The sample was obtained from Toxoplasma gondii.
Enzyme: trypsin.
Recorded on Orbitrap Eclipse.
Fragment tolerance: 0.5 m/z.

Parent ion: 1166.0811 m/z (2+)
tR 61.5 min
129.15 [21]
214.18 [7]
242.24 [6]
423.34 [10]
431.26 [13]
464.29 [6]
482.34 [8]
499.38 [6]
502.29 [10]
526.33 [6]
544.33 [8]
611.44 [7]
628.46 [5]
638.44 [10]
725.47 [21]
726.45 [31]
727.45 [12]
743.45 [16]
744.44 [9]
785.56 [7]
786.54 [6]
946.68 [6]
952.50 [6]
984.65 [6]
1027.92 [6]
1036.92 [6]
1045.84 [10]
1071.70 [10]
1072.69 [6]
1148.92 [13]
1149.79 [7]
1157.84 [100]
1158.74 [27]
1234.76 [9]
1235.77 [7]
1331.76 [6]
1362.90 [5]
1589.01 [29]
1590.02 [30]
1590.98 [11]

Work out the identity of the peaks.
423.34 y3+, 638.44 y5+, 785.56 y6+, 984.65 y8+, 1071.70 y9+, 1234.76 y10+, 1362.90 y11+, 1589.01 y13+, 1045.84 y17++, 242.24 b2+, 499.38 b4+, 628.46 b5+, 743.45 b6+, 129.15 y1-H2O+, 482.34 b4-NH3+, 611.44 b5-NH3+, 725.47 b6-H2O+, 726.45 b6-NH3+, 952.50 b8-NH3+, 214.18 a2+, 727.45 b6-NH3+ isotope, 744.44 b6+ isotope, 1072.69 y9+ isotope, 1235.77 y10+ isotope, 1590.02 y13+ isotope

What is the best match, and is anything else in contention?
* QLKEEDPEKYSAQFSQYIK: 99%

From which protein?
Ribosomal protein RPL5 (RPL5, A0A125YYH8), residues 213 to 231.

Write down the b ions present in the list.
b2, b4, b5 and b6.

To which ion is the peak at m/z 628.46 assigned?
m/z 628.46 corresponds to b5+, i.e. the first 5 residues (QLKEE), charge 1+.

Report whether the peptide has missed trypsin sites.
The sequence shows 2: after K3 and K9.